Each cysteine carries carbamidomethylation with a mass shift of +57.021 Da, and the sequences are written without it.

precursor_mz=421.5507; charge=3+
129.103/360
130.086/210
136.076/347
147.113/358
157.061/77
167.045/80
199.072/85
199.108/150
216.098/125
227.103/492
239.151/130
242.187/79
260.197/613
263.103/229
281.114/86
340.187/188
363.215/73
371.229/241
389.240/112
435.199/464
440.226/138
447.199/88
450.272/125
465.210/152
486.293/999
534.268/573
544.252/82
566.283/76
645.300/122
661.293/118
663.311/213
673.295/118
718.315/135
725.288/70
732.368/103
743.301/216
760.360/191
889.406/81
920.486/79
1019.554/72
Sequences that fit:
- NEVRYDPELK [firm]
Chemical formula: C55H87N15O19
Theoretical neutral mass: 1261.6303 Da
Precursor error: +0.0 ppm
Share of listed intensity explained: 69%
Backbone bonds with an ion: 6 of 9
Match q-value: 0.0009
Species: Caenorhabditis elegans
Neutral mass: 1261.630 Da
Peptide ends: one end was not made by the enzyme
Residues whose order the peaks leave open: N1-E2, R4-D6
Peak identities: 147.11 (y1 +K), 260.20 (y2 +L), 389.24 (y3 +E), 486.29 (y4 +P), 920.49 (y7 +RYD), 1019.55 (y8 +V), 129.10 (y1-H2O), 130.09 (y1-NH3), 242.19 (y2-H2O), 371.23 (y3-H2O), 566.28 (y9-NH3^2+), 645.30 (b5-NH3), 216.10 (a2), 199.11 (internal PE-CO), 227.10 (internal PE), 340.19 (internal PEL), 435.20 (internal RYD), 534.27 (internal VRYD), 136.08 (immonium Y)

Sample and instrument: Sample source (organism): Caenorhabditis elegans. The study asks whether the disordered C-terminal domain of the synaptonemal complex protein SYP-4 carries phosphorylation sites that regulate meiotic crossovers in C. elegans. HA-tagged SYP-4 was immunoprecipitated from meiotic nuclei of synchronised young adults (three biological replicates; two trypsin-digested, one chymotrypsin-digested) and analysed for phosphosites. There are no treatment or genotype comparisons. Digestion protease: chymotrypsin.